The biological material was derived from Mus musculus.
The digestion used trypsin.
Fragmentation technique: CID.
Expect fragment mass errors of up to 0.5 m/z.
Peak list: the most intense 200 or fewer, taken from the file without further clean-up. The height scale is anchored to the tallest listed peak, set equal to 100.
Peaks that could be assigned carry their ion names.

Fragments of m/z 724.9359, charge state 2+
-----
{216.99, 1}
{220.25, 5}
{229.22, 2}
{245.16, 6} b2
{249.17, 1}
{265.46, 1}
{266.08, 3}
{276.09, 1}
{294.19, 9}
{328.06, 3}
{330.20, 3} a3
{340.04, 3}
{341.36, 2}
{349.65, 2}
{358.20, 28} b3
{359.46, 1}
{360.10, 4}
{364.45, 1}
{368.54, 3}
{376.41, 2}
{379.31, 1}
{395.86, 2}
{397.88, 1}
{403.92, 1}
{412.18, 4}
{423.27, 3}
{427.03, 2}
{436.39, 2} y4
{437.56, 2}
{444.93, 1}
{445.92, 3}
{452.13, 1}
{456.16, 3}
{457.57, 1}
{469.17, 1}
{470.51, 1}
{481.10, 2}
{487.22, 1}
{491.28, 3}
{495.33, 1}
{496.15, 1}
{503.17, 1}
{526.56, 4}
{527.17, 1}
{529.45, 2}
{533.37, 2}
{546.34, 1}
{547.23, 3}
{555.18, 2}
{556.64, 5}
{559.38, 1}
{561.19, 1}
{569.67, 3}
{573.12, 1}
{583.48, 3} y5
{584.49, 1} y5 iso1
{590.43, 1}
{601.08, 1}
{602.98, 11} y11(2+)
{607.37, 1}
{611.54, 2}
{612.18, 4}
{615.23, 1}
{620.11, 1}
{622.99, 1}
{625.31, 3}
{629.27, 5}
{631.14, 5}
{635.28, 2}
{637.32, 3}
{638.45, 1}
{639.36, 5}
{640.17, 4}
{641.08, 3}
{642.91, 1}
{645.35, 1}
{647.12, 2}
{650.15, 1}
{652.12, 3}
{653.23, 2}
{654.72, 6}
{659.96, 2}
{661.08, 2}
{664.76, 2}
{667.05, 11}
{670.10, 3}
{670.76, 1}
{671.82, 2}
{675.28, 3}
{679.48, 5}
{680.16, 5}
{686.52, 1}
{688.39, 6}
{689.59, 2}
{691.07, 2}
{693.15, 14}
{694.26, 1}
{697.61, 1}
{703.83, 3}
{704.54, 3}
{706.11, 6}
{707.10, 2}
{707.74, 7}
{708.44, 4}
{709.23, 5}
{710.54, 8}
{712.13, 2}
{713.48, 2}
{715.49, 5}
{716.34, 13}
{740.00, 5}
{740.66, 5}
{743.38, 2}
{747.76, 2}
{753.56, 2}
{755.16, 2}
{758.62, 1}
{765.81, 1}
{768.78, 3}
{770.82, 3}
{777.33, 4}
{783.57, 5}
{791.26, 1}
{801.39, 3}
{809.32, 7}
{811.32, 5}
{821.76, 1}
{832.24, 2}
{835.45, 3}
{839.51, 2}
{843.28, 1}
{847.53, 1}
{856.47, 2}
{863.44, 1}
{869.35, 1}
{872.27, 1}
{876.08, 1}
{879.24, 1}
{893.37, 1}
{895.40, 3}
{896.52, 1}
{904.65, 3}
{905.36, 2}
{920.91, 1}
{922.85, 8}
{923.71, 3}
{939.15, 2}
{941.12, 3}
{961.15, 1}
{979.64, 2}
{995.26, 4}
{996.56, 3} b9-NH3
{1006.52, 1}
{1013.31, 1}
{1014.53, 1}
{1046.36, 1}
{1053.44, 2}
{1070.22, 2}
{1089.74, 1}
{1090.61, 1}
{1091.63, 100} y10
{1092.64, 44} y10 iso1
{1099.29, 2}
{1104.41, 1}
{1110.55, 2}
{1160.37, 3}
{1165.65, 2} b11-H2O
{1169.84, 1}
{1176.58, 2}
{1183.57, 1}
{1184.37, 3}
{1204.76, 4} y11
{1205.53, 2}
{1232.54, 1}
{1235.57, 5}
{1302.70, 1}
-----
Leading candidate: M[Oxidation]PIPVIQAFGILK[Label:13C(6)]
Match confidence: more likely than not
Not ruled out: MP[Oxidation]IPVIQAFGILK[Label:13C(6)] [less likely]
Precursor neutral mass: 1447.857 Da